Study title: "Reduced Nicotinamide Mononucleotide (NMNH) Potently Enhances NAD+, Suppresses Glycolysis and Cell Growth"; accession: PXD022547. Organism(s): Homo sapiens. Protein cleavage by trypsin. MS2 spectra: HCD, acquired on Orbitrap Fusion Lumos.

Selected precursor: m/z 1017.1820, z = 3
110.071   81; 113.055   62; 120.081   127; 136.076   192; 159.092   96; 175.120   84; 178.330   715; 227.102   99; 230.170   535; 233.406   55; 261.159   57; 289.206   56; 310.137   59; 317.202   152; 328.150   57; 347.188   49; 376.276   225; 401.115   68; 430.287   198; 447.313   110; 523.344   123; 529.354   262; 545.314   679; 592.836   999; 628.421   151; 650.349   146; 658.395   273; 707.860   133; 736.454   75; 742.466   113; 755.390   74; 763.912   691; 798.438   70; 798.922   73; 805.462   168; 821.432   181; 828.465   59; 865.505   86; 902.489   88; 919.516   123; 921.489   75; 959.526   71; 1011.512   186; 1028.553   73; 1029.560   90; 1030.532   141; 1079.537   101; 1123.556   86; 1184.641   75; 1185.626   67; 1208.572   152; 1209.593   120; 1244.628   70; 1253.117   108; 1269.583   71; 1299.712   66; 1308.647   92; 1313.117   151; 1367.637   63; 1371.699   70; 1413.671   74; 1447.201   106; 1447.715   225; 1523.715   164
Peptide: [TMT6plex]-SLDLFNC[Carbamidomethyl]EVTN[Deamidated]LNDYRENVFK[TMT6plex] (0.75); else [TMT6plex]-SLDLFNC[Carbamidomethyl]EVTNLN[Deamidated]DYRENVFK[TMT6plex] (0.25)
Localization is not certain.
Protein's organism: Homo sapiens
Observed mass: 3048.524 Da
Peak identities (best match):
592.836,y7++
763.912,y10++
545.314,b3
230.170,intact tag
658.395,b4
376.276,y1
430.287,b2
136.076,Y immonium
1011.512,precursor-NH3+++
821.432,y11++
805.462,b5
1523.715,b11
317.202,b1
1208.572,b8
650.349,y8++
120.081,F immonium
919.516,b6
523.344,y2
1253.117,y18++
1079.537,b7
902.489,b6-NH3
865.505,y5
736.454,y4
921.489,y13++
1184.641,y7
755.390,y10-NH3++
1244.628,y18-NH3++
1299.712,y8
261.159,int. LF
289.206,a1